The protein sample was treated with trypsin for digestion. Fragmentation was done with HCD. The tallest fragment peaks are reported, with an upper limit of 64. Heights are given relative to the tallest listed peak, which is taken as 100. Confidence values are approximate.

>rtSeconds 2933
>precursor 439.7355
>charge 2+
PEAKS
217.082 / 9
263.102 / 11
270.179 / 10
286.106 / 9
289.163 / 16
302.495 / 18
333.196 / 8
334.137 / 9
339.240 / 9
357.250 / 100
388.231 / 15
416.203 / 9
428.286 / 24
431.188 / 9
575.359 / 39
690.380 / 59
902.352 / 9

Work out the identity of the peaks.
217.082 internal-TD, 263.102 internal-DF, 286.106 b3-H2O, 334.137 internal-DFA, 339.240 y3-H2O, 357.250 y3, 428.286 y4, 575.359 y5, 690.380 y6

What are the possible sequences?
STDFAPIK - 0.99

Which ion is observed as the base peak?
m/z 357.250 represents y3, namely the last 3 residues (PIK), charge 1+.